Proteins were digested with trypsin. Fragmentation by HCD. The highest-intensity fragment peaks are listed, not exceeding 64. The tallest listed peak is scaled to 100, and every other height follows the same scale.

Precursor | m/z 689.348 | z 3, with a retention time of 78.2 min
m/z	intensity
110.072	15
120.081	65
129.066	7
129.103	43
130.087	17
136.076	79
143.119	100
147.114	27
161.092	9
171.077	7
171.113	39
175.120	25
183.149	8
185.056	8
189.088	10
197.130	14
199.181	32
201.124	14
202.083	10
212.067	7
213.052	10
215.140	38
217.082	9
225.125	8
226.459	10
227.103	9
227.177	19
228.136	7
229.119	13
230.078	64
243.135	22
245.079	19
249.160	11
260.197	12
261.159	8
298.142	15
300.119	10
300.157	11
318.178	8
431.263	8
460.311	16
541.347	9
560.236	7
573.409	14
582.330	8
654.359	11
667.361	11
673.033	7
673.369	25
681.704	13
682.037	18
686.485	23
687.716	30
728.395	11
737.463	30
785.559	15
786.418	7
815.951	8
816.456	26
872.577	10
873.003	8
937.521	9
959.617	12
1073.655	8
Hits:
#1 DNIDEMSSTNSSVLLSILK - high, 99%
Modified residues: none; Formula: C86H148N22O34S; Explained intensity: 23%; Precursor neutral mass: 2065.022 Da
Fragment annotation: 129.103 y1-H2O, 130.087 y1-NH3, 147.114 y1, 202.083 a2, 212.067 b2-H2O, 213.052 b2-NH3, 230.078 b2, 260.197 y2, 460.311 y4, 686.485 y6, 785.559 y7, 872.577 y8, 959.617 y9, 1073.655 y10